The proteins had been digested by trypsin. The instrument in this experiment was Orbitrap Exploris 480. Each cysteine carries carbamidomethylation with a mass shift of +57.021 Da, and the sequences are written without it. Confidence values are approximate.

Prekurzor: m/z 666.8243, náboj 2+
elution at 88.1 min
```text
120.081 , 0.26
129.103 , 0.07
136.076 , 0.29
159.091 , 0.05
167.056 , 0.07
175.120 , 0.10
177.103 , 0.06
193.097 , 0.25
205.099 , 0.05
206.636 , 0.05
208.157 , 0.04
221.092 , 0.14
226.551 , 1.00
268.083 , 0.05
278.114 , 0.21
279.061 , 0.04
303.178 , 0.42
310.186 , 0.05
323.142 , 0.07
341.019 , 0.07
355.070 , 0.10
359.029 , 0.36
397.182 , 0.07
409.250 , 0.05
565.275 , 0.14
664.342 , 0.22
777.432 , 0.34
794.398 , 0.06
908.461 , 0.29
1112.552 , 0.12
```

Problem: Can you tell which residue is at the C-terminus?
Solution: The residue is arginine (R).

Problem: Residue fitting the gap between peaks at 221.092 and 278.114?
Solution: The step is 57.022; glycine (G) has residue mass 57.021 and matches it.

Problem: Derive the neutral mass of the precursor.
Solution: The expression (m/z − 1.00728) × 2 evaluates to 1331.634 Da.

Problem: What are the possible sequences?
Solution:
#1 GYGFMLVFDQR (near certain)

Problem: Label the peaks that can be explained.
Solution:
120.081: Imm-F
136.076: Imm-Y
175.120: y1
177.103: GF-CO internal
193.097: a2
205.099: GF internal
221.092: b2
278.114: b3
303.178: y2
565.275: y4
664.342: y5
777.432: y6
908.461: y7
1112.552: y9